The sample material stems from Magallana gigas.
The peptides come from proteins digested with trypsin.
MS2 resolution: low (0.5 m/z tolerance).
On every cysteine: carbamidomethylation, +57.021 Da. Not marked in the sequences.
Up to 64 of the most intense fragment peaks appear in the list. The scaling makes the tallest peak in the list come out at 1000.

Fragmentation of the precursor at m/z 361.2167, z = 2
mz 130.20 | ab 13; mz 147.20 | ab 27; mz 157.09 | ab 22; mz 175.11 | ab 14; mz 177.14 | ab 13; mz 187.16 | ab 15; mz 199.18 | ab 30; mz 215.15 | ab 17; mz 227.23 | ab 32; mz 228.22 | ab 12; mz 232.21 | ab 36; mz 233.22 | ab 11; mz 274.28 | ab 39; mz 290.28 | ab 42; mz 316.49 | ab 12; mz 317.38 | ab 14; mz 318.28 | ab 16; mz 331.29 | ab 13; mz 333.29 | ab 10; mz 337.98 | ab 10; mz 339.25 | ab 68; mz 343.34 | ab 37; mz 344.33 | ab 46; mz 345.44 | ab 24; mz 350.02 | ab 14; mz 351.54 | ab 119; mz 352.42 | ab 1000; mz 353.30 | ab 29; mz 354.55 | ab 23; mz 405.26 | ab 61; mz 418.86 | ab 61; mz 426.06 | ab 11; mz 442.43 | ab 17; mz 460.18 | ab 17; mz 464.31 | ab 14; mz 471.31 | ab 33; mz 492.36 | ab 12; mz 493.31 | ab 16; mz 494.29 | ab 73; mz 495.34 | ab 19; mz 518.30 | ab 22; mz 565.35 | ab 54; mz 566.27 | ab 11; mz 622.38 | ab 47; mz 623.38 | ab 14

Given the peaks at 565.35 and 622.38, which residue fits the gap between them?
A difference of 57.03 is observed; it matches glycine (G), residue mass 57.02.

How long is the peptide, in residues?
7 residues long.

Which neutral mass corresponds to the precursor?
Result 720.419 Da; calc: (m/z − 1.00728) × 2.

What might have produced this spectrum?
VGTLFGK (99%)

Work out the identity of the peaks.
147.20 = y1+, 565.35 = y5+, 622.38 = y6+, 157.09 = b2+, 518.30 = b5+, 343.34 = a4+, 352.42 = precursor-H2O++, 566.27 = y5+ 13C, 623.38 = y6+ 13C

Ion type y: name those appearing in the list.
y1, y5 and y6.

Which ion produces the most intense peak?
The ion precursor-H2O++ gives the peak at m/z 352.42; it corresponds to the whole peptide after loss of water.